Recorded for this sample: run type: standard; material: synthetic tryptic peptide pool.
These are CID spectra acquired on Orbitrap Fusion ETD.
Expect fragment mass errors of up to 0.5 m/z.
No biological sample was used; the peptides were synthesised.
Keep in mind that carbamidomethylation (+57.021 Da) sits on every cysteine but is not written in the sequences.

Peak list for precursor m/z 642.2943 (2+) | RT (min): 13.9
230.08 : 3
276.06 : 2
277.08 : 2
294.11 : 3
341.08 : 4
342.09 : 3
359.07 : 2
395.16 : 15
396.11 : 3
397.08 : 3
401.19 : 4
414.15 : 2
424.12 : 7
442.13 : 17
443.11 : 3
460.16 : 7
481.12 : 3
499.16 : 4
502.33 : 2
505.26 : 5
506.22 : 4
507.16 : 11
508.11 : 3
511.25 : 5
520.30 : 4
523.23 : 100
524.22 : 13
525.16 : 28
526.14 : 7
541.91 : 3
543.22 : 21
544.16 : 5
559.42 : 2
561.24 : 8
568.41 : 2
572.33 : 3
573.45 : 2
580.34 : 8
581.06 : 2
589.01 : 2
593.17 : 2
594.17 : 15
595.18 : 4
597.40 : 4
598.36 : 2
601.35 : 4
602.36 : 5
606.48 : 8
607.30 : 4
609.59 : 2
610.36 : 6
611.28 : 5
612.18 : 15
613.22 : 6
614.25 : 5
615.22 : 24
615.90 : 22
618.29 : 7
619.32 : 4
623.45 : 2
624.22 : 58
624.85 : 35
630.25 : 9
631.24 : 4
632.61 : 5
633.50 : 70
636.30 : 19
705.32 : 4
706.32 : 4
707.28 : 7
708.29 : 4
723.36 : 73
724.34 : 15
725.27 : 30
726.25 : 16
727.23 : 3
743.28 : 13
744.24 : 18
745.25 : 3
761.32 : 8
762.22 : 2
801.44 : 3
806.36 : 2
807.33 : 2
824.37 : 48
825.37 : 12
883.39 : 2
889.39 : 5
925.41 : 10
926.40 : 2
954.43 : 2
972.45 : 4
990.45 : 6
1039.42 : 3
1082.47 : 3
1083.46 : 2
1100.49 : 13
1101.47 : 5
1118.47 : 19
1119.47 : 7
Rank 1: EDNTTSIKTQM[+15.9949] (0.99)
Mods: oxidation on M11
Backbone bonds with an ion: 9 of 10
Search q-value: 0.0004
Neutral mass: 1282.574 Da
Specificity: one end was not made by the enzyme
Stretches of unproven order: E1-D2
Identified fragments: {"276.06": "y2-H2O", "294.11": "y2", "341.08": "b3-H2O", "359.07": "b3", "395.16": "y3", "396.11": "y3 isotope", "442.13": "b4-H2O", "460.16": "b4", "505.26": "y4-H2O", "523.23": "y4", "524.22": "y4 isotope", "543.22": "b5-H2O", "561.24": "b5", "618.29": "y5-H2O", "630.25": "b6-H2O", "633.50": "precursor-H2O 2+", "636.30": "y5", "705.32": "y6-H2O", "723.36": "y6", "724.34": "y6 isotope", "743.28": "b7-H2O", "744.24": "b7-NH3", "745.25": "b7-NH3 isotope", "761.32": "b7", "762.22": "b7 isotope", "806.36": "y7-H2O", "824.37": "y7", "825.37": "y7 isotope", "889.39": "b8", "925.41": "y8", "926.40": "y8 isotope", "972.45": "b9-H2O", "990.45": "b9", "1039.42": "y9", "1100.49": "b10-H2O", "1118.47": "b10", "1119.47": "b10 isotope"}